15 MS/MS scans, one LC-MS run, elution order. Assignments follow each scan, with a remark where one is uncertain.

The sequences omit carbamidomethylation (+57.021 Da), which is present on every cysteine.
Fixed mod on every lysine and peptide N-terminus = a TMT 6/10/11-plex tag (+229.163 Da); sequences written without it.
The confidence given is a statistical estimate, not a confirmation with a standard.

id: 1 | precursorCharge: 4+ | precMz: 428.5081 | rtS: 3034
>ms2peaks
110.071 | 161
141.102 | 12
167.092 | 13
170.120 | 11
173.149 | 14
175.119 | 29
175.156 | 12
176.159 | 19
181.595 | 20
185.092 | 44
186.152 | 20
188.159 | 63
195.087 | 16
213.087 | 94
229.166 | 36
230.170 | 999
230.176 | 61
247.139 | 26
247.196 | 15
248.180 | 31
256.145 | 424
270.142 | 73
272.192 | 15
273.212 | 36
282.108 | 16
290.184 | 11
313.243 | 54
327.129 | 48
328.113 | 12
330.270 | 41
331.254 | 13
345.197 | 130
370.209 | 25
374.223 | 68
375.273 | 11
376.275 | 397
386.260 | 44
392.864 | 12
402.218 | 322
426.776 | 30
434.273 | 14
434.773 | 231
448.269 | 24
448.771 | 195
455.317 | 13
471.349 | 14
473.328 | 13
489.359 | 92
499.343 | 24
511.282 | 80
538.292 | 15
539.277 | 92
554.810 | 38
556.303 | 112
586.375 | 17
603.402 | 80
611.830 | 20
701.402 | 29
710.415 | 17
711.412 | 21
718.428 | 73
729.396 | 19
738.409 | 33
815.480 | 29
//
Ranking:
1. N[Deamidated]GHKPDNIK, 99%
Peak annotations: intact tag at 230.170, y1 at 376.275, b2 at 402.218, b4^2 at 448.771, imm(H) at 110.071, b1 at 345.197, internal PD at 213.087, y2 at 489.359, b3 at 539.277, a3 at 511.282, y3 at 603.402, b3^2 at 270.142, y4 at 718.428, a2 at 374.223, internal PDN at 327.129, internal PD-CO at 185.092, b6^2 at 554.810, y5 at 815.480, y4-NH3 at 701.402, b6^3 at 370.209, b7^2 at 611.830, y3-NH3 at 586.375, internal GH at 195.087, y2-H2O at 471.349, internal KP at 455.317, internal GH-CO at 167.092

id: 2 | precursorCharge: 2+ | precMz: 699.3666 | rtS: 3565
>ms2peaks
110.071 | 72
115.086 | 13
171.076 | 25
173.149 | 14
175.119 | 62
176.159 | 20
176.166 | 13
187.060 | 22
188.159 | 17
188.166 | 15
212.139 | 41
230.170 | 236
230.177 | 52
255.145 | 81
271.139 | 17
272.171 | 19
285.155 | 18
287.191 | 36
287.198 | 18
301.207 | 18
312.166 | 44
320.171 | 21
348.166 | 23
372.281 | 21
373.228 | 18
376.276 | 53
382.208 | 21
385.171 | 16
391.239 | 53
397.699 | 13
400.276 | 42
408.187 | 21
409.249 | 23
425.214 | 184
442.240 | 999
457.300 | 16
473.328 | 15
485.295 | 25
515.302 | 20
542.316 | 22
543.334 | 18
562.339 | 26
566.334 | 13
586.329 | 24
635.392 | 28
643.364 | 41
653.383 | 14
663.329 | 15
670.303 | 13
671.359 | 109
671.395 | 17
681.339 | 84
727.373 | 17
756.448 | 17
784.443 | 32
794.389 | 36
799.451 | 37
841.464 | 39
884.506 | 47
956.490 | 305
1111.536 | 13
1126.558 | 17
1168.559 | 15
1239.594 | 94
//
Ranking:
1. GPTGELGDP[Oxidation]GPR, 75%
Peak annotations: y4 at 442.240, b8 at 956.490, intact tag at 230.170, y4-NH3 at 425.214, b5 at 671.359, y2-NH3 at 255.145, y1 at 175.119, y3-NH3 at 312.166, a5 at 643.364, b7 at 841.464, b1 at 287.191, b6 at 784.443, b3 at 485.295, internal P[Oxidation]G at 171.076, b4 at 542.316, y2 at 272.171, y7 at 727.373, a6 at 756.448, b10 at 1126.558, a3 at 457.300, internal PTGE at 385.171, y11 at 1111.536

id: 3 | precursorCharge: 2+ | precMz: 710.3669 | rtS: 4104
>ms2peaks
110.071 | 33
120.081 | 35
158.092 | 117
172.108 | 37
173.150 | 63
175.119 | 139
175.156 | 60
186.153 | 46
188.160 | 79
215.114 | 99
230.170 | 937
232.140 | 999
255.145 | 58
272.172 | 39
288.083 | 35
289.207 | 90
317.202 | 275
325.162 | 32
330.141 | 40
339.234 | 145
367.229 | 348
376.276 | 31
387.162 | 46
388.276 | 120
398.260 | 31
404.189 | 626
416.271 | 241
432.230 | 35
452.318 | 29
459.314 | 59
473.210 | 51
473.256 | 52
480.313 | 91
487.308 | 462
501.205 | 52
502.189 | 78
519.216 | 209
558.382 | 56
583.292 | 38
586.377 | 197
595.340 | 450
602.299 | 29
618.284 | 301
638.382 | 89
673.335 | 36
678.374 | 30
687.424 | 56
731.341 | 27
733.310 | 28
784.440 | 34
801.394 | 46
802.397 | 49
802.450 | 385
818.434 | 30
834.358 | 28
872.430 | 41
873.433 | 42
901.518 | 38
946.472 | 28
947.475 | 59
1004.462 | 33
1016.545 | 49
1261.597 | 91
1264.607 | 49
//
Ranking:
1. QDEAAGAFQPR via the M+1 peak, 85%
Peak annotations: intact tag at 230.170, y1 at 175.119, y1-NH3 at 158.092, y9+i at 947.475, y2-NH3 at 255.145, b2 at 473.256, b6+i at 802.397, b6 at 801.394, b7+i at 873.433, b7 at 872.430, y2 at 272.172, b4 at 673.335, imm(F) at 120.081, b3 at 602.299, y9 at 946.472

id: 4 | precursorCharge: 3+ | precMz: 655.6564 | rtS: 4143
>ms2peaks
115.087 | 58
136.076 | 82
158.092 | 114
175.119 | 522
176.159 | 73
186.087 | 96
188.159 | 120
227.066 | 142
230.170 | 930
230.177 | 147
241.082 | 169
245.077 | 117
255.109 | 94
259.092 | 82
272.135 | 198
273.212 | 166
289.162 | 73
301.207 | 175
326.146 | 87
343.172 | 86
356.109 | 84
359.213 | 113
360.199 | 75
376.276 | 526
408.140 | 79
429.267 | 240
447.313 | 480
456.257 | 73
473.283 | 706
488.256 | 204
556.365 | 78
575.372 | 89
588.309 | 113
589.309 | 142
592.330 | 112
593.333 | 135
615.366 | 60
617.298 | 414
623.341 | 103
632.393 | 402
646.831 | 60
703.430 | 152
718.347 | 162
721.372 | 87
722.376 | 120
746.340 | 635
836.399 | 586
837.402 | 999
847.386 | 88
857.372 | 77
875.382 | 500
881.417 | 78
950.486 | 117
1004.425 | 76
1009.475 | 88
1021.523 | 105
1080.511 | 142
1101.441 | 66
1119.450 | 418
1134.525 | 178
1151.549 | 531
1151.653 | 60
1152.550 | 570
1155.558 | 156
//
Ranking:
1. EEEEEEDAAAGQAK via the M+1 peak, 99%
Protein: Calreticulin (CALR, P28491)
Peak annotations: intact tag at 230.170, b4 at 746.340, y1 at 376.276, b5 at 875.382, y2 at 447.313, b7 at 1119.450, b3 at 617.298, y4 at 632.393, b2 at 488.256, a4 at 718.347, y5 at 703.430, a3 at 589.309, b1 at 359.213, y3 at 575.372, a5 at 847.386, b5-H2O at 857.372, b6 at 1004.425, b7-H2O at 1101.441, y4-NH3 at 615.366

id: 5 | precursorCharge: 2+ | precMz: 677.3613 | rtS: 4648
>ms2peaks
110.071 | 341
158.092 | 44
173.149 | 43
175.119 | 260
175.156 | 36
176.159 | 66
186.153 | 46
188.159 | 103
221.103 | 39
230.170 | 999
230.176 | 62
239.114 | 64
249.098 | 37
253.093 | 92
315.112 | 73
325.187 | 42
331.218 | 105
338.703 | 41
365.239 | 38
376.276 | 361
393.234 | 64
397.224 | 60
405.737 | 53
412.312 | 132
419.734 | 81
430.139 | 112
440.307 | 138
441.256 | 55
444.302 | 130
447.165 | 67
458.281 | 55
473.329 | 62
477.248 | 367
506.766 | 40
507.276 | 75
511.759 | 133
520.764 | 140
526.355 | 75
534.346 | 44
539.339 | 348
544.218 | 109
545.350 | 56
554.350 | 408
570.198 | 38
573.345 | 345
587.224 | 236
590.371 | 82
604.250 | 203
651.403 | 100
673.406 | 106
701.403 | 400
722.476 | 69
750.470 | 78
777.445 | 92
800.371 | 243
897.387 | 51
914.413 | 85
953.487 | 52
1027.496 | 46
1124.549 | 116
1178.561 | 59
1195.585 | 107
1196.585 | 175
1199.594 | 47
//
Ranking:
1. PLNPVPGCDR, 99%
Peak annotations: intact tag at 230.170, b3 at 554.350, y1 at 175.119, y7 at 800.371, y5-NH3 at 587.224, y5 at 604.250, b2 at 440.307, a2 at 412.312, internal PGCD at 430.139, b4 at 651.403, y8 at 914.413, b5 at 750.470, a3 at 526.355, internal PGC at 315.112, a5 at 722.476, y8-NH3 at 897.387, y9 at 1027.496, y1-NH3 at 158.092, internal LNP at 325.187

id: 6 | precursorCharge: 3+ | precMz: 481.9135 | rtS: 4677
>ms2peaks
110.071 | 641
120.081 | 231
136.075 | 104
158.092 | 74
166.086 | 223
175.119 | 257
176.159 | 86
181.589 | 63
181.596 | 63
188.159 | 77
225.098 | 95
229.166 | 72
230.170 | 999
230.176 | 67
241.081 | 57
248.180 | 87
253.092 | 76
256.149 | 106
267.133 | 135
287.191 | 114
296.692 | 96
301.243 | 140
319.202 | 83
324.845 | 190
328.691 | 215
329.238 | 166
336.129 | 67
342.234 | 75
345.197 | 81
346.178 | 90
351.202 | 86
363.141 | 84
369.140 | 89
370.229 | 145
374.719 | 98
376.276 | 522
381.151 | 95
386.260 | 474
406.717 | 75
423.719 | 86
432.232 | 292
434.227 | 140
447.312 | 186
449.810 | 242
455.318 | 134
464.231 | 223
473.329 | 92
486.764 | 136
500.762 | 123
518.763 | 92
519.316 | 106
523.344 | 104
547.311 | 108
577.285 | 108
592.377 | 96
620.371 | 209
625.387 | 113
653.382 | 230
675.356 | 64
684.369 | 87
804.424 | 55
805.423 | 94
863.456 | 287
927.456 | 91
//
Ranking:
1. GM[Oxidation]LHQDHITF, 90%
Peptide ends: one end was not made by the enzyme
Peak annotations: intact tag at 230.170, imm(H) at 110.071, b6-CH4SO at 863.456, imm(F) at 120.081, b6^2 at 464.231, y1 at 166.086, b4-CH4SO at 620.371, b2-CH4SO at 370.229, b2 at 434.227, y2 at 267.133, b1 at 287.191, b3 at 547.311, a3 at 519.316, internal HQD at 381.151, b6 at 927.456, b4 at 684.369, b5^2 at 406.717

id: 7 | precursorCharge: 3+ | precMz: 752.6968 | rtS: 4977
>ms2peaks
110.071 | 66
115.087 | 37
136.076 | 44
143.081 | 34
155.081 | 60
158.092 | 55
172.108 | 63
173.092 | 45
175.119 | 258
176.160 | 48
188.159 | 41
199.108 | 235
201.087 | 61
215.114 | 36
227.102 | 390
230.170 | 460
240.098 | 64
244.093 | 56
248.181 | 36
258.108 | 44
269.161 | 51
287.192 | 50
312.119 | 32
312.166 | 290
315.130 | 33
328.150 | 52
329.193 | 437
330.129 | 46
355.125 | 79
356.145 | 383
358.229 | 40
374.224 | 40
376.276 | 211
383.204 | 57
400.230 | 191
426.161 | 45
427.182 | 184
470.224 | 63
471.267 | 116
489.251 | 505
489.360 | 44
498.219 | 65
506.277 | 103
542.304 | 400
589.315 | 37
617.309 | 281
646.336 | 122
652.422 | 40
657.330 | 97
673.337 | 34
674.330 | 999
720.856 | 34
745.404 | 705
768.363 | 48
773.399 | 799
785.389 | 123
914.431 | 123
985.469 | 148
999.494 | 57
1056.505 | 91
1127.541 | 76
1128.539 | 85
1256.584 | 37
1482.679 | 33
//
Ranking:
1. GSDQGVPEEAAAEQDAAAPGR via the M+1 peak, 99%
Peak annotations: b5 at 674.330, b6 at 773.399, a6 at 745.404, b3 at 489.251, intact tag at 230.170, y3 at 329.193, y6 at 542.304, internal PE at 227.102, internal PEE at 356.145, y3-NH3 at 312.166, b4 at 617.309, y1 at 175.119, internal PE-CO at 199.108, y4 at 400.230, internal PEEA at 427.182, y10 at 985.469, y8 at 785.389, y9 at 914.431, a5 at 646.336, y5 at 471.267, y7 at 657.330, y11 at 1056.505, b9 at 1128.539, y12 at 1127.541, internal PEEAA at 498.219, internal EQ-H2O at 240.098, internal EA at 201.087, internal PG at 155.081, b8 at 999.494, y4-NH3 at 383.204, internal DQ at 244.093, y1-NH3 at 158.092, b1 at 287.192, y8-NH3 at 768.363, internal EEA at 330.129, internal EA-CO at 173.092, internal EQ at 258.108, b2 at 374.224, internal AA-CO at 115.087, a4 at 589.315, y13 at 1256.584, y2-NH3 at 215.114, internal AA at 143.081, internal QDA at 315.130, y15 at 1482.679, internal EEA-H2O at 312.119

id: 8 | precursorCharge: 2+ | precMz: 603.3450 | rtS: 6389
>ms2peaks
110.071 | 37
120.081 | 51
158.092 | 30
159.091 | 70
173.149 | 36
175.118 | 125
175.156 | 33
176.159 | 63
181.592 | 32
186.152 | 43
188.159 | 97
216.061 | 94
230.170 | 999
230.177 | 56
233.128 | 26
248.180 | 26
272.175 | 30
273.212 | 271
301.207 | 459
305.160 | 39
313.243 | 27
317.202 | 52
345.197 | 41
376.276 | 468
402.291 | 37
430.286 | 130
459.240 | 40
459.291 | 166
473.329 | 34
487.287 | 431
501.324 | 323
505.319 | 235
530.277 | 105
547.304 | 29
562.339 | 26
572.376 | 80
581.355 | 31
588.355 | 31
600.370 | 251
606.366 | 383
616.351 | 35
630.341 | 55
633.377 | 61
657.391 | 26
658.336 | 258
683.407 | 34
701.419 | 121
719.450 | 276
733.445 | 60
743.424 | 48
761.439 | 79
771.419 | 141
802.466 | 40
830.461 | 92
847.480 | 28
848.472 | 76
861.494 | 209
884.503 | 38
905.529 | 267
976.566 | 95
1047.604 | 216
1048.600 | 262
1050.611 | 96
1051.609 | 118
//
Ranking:
1. DGGAQLLFR, 90%
Protein: Anoctamin (ANO10, F1SRD2)
Peak annotations: intact tag at 230.170, b5 at 658.336, y8 at 861.494, b6 at 771.419, y1 at 175.118, b4 at 530.277, a5 at 630.341, a1 at 317.202, imm(F) at 120.081, a6 at 743.424, b1 at 345.197, b3 at 459.240, y2-NH3 at 305.160, b7 at 884.503, y1-NH3 at 158.092

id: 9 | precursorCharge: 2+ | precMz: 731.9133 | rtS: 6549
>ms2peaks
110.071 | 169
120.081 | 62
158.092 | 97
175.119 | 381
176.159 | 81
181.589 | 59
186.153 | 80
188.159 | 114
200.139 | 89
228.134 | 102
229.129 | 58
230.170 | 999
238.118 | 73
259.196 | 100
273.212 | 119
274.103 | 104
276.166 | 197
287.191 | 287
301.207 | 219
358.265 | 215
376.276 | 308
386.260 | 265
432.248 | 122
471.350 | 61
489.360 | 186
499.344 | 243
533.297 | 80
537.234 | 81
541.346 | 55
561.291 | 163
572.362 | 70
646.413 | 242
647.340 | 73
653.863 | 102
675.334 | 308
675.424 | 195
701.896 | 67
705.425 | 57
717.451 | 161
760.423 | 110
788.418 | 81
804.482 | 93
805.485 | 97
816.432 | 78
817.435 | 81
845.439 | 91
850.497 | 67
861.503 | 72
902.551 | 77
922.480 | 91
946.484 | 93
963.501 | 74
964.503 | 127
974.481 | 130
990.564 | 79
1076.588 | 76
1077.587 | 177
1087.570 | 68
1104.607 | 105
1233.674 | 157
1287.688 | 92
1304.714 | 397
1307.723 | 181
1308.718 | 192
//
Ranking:
1. GVLFASGQN[Deamidated]LAR, 75%
2. GVLFASGQNLAR via the M+1 peak, 15%
Peak annotations for the leading candidate: intact tag at 230.170, y1 at 175.119, b1 at 287.191, b2 at 386.260, b3 at 499.344, b4 at 646.413, a2 at 358.265, b5 at 717.451, a1 at 259.196, y1-NH3 at 158.092, b6+i at 805.485, b6 at 804.482, b7 at 861.503, b9-NH3 at 1087.570, imm(F) at 120.081, a3 at 471.350, y2-NH3 at 229.129

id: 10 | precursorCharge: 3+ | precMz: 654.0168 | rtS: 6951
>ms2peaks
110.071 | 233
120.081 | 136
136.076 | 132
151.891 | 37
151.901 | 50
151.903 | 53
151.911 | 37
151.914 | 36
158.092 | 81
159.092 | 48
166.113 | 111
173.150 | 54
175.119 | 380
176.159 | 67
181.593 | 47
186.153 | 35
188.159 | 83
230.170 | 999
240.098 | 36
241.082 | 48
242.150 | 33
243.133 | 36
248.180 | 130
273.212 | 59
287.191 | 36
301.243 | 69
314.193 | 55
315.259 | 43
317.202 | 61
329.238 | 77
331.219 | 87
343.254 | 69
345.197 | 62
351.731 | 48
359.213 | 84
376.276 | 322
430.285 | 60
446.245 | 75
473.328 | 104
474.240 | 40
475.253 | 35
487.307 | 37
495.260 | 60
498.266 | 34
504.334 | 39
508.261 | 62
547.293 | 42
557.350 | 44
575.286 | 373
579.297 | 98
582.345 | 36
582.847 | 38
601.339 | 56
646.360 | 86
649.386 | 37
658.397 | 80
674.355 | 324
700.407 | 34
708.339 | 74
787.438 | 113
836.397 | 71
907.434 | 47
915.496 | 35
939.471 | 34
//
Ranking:
1. SEEVIQQVIEEDRR via the M+1 peak, 99%
Protein: GTPase, IMAP family member 4 (GIMAP4, A0A8D0I2N2)
Peak annotations: intact tag at 230.170, y1 at 175.119, b3 at 575.286, b4 at 674.355, b5 at 787.438, y2^2 at 166.113, y2 at 331.219, a4 at 646.360, y1-NH3 at 158.092, b2 at 446.245, b1 at 317.202, y2-NH3 at 314.193, a3 at 547.293, b6 at 915.496

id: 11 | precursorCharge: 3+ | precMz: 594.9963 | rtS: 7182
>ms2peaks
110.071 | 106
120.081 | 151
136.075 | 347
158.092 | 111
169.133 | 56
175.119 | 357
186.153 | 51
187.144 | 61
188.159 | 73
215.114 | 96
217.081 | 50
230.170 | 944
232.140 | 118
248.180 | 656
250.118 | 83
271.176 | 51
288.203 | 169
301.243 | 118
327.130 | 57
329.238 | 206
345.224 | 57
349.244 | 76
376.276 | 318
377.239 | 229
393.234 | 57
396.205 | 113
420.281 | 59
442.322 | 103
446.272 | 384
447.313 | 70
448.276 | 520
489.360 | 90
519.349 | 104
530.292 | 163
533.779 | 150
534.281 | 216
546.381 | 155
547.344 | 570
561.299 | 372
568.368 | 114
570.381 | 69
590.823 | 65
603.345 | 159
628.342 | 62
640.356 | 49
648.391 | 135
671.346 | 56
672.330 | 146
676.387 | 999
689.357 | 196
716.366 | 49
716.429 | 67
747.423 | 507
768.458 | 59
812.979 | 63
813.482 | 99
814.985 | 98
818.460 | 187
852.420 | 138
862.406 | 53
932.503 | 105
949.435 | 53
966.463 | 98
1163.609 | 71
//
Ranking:
1. AYRPYADLVSEIR via the M+1 peak, 55%
Peak annotations: intact tag at 230.170, y1 at 175.119, imm(Y) at 136.075, b7^2+i at 534.281, y2 at 288.203, y5 at 603.345, b7^2 at 533.779, y1-NH3 at 158.092, y6 at 716.429, y2-NH3 at 271.176

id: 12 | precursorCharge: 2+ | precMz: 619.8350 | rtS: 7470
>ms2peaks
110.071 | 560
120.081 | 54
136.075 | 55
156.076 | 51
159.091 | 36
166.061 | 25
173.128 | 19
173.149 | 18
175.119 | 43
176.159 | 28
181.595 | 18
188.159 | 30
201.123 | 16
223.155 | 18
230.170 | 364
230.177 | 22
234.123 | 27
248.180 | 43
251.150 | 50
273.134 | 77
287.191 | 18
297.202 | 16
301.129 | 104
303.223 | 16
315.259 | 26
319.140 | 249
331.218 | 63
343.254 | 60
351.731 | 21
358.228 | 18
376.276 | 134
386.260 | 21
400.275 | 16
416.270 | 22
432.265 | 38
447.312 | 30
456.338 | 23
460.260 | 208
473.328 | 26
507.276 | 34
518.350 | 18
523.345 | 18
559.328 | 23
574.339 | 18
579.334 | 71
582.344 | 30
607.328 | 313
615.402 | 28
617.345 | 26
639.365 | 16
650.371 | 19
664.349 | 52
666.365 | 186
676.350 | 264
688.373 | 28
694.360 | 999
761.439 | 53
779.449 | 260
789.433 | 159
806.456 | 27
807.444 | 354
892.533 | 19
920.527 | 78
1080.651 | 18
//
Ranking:
1. TEFSIIHY, 98%
Peptide ends: one end was not made by the enzyme
Peak annotations: b4 at 694.360, imm(H) at 110.071, intact tag at 230.170, b5 at 807.444, b3 at 607.328, b4-H2O at 676.350, a5 at 779.449, y2 at 319.140, b2 at 460.260, a4 at 666.365, b5-H2O at 789.433, y2-H2O at 301.129, b6 at 920.527, a3 at 579.334, b1 at 331.218, imm(Y) at 136.075, imm(F) at 120.081, internal IH at 251.150, a2 at 432.265, a6 at 892.533, internal SI-CO at 173.128, internal IH-CO at 223.155, a1 at 303.223, internal SI at 201.123

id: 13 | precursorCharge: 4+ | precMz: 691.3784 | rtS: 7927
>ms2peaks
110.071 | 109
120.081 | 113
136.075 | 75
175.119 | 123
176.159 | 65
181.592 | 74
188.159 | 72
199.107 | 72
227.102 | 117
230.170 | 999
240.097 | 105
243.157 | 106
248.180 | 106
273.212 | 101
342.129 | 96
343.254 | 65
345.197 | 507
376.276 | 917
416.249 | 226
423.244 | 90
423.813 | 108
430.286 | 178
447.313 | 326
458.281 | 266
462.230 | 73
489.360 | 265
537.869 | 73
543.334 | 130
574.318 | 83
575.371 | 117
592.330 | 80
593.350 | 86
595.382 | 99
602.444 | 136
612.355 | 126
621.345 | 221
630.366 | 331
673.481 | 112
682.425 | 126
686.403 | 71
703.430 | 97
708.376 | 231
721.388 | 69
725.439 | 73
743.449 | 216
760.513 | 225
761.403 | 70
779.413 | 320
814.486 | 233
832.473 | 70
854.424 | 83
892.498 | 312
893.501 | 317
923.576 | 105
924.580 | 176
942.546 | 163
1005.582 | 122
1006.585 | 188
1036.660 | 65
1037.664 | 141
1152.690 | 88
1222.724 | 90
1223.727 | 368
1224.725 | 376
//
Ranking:
1. EALSLAQM[Oxidation]QEQTLQLEQQAK via the M+1 peak, 99%
Peak annotations: intact tag at 230.170, y1 at 376.276, b4 at 630.366, y2 at 447.313, b6 at 814.486, b5 at 743.449, y2-NH3 at 430.286, b7 at 942.546, b3 at 543.334, b4-H2O at 612.355, y3 at 575.371, y4 at 703.430, b5-H2O at 725.439, y4-NH3 at 686.403, y5 at 832.473

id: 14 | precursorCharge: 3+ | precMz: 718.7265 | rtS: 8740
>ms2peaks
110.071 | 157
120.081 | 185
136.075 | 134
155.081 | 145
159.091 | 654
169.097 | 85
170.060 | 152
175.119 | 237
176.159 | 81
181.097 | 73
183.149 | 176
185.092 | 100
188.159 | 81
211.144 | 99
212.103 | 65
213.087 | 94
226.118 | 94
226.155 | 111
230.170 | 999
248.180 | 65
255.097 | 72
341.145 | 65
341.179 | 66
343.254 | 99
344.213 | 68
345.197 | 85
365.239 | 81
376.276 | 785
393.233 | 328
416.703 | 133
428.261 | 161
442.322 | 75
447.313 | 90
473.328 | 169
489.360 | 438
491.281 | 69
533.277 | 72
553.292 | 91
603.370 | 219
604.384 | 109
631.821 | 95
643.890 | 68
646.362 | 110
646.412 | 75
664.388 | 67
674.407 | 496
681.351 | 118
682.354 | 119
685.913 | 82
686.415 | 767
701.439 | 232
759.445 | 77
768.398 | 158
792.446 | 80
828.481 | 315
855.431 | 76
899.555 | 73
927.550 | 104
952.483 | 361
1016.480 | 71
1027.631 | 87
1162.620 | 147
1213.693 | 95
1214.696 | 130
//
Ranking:
1. YPLAPGVPLPSPQDLM[Oxidation]GR via the M+1 peak, 70%
2. YPLAPGVPLPSP[Oxidation]QDLMGR via the M+1 peak, 10%
The fragments leave the site open.
Peak annotations for the leading candidate: intact tag at 230.170, b4 at 674.407, y9-CH4SO at 952.483, b1 at 393.233, b6 at 828.481, y1 at 175.119, b3 at 603.370, y4-CH4SO at 428.261, y7-CH4SO at 768.398, y11-CH4SO at 1162.620, imm(Y) at 136.075, y7^2 at 416.703, b7 at 927.550, a1 at 365.239, y8-CH4SO at 855.431, a4 at 646.412, a7 at 899.555, y9 at 1016.480

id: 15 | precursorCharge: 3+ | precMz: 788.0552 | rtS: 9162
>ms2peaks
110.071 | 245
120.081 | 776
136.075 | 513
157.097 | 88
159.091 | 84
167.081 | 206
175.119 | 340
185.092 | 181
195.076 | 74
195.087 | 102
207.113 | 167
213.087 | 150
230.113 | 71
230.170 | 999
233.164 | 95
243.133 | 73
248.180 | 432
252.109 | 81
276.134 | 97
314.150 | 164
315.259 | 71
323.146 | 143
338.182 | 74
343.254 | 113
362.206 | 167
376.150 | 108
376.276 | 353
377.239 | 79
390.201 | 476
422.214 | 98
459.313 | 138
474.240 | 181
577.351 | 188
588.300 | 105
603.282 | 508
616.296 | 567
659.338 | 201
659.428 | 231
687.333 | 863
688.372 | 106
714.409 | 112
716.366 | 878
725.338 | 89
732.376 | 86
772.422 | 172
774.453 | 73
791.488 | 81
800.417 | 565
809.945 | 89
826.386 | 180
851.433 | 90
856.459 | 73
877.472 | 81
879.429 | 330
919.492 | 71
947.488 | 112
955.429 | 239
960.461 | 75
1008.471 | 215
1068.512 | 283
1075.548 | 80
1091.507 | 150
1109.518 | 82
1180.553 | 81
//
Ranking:
1. EDELYETAIIETNCIYR via the M+1 peak, 99%
Peak annotations: intact tag at 230.170, b4 at 716.366, imm(Y) at 136.075, b3 at 603.282, y1 at 175.119, b5 at 879.429, y8 at 1068.512, y7 at 955.429, b6 at 1008.471, b2 at 474.240, y6 at 826.386, b7-H2O at 1091.507, a4 at 688.372, a5 at 851.433, y5 at 725.338, b7 at 1109.518, b8 at 1180.553, y2 at 338.182

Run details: Species: Sus scrofa domesticus. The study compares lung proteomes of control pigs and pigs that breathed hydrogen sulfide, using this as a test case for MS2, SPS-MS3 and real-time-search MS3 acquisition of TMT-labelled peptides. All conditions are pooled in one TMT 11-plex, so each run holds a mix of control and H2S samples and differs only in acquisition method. Recorded for this sample: material: lung tissue; tmt mix: control and hydrogen sulfide inhalation lung samples; fraction: fraction 4. Cleavage enzyme: trypsin. Spectra were recorded on Orbitrap Fusion Lumos using HCD fragmentation.